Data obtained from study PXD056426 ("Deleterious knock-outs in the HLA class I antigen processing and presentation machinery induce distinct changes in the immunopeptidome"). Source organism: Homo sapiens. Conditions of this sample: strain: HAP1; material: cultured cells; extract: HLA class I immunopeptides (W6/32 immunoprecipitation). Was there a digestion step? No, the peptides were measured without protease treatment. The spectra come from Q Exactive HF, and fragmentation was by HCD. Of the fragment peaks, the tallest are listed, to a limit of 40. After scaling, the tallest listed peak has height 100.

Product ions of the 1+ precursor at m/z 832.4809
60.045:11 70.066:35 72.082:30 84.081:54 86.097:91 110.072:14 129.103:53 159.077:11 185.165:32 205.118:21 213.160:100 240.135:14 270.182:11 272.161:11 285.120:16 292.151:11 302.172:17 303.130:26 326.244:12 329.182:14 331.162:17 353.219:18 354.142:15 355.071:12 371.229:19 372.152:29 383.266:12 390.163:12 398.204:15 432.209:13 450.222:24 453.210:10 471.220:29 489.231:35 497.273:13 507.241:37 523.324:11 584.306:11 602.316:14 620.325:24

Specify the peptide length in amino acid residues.
The peptide is 9 residues long.

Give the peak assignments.
205.118: y2 +SV | 292.151: y3 +S | 450.222: y5 +TG | 507.241: y6 +G | 620.325: y7 +I | 213.160: b2 +VL | 326.244: b3 +I | 383.266: b4 +G | 331.162: y4-H2O | 432.209: y5-H2O | 489.231: y6-H2O | 602.316: y7-H2O | 523.324: b6-H2O | 185.165: a2 | 159.077: int. GT | 272.161: int. IGT | 303.130: int. GTGS | 329.182: int. IGTG | 60.045: imm. S | 72.082: imm. V | 86.097: imm. L/I

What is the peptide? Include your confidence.
1. VLIGTGSSV - high

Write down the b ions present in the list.
b2, b3 and b4.

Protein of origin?
Tetratricopeptide repeat protein 38 (TTC38, Q5R3I4), residues 75 to 83.

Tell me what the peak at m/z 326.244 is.
m/z 326.244 is due to b3, that is, the first 3 residues (VLI), charge 1+.